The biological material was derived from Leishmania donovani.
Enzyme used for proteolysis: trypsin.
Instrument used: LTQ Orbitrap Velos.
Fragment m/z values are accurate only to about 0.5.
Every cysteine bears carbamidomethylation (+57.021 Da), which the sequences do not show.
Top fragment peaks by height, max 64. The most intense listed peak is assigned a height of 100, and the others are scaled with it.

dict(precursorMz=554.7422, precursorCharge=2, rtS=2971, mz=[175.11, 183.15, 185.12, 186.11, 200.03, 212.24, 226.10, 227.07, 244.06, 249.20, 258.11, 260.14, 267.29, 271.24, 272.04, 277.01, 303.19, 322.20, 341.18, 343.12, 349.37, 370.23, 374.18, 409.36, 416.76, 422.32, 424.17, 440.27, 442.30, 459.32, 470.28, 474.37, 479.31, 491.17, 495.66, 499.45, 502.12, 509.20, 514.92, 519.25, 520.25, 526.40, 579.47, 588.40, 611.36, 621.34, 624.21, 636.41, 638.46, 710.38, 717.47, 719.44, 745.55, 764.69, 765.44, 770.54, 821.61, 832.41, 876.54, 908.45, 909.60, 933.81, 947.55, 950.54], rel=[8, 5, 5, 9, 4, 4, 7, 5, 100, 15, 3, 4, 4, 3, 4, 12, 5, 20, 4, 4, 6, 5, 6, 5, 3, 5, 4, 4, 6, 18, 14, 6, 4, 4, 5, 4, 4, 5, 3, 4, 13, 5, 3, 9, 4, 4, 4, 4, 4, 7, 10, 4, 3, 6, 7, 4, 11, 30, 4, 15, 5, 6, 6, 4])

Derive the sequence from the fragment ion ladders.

The neutral mass calculated from the precursor m/z 554.7422 and charge 2+ is 1107.470 Da.

From a start of water plus a proton (19.018), the y ions read from the C-terminal end:
y1 175.11: +156.09 = R
y2 322.20: +147.09 = F
y3 459.32: +137.12 = H
y4 588.40: +129.08 = E
y5 717.47: +129.07 = E
y6 832.41: +114.94 = D
How far from the last y ion to MH+? 276.07 = tentatively E + F, or E + M(+15.99), or L/I + Y, order unknown

From these steps alone: (276.07 Da)DEEHFR.

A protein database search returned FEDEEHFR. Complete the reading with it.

FE weighs 276.111, for the gap of 276.07.
Calculated mass 1107.462 Da; observed 1107.470 Da.

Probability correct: 0.99
Fragment assignments: 175.11 y1 | 322.20 y2 | 459.32 y3 | 588.40 y4 | 717.47 y5 | 832.41 y6 | 277.01 b2 | 442.30 y3-NH3 | 374.18 b3-H2O | 249.20 a2